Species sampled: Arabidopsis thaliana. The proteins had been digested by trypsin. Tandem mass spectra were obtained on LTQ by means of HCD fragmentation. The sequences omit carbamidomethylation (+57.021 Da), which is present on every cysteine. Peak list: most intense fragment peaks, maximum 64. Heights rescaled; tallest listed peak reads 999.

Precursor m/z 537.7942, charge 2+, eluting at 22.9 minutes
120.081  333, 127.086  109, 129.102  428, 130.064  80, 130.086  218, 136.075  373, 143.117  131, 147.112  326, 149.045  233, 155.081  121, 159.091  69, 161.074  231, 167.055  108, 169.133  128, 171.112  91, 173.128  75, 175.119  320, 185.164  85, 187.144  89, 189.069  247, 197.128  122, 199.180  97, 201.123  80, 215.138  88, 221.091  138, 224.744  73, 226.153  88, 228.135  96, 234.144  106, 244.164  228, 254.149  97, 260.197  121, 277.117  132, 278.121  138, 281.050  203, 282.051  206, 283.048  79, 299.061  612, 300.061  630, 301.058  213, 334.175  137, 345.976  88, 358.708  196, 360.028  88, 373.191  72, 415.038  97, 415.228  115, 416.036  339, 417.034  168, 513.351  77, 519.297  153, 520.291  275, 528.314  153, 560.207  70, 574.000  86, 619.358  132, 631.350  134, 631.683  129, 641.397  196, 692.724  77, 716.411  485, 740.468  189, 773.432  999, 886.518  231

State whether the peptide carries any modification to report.
None to report.

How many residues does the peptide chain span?
10 residues in total.

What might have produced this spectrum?
GMIGPVMITR (confidence 99%)

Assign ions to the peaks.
{"a2": 161.074, "y1": 175.119, "b2": 189.069, "internal GPV": 254.149, "y6(2+)": 358.708, "y4": 520.291, "y5": 619.358, "y6": 716.411, "y7": 773.432, "y8": 886.518}

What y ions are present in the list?
y1, y4, y5, y6, y7 and y8.

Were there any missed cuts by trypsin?
There are none.

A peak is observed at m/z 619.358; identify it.
mz=619.358; ion=y5; description=the last 5 residues (VMITR), charge 1+

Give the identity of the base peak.
m/z 773.432 corresponds to y7, i.e. the last 7 residues (GPVMITR), charge 1+.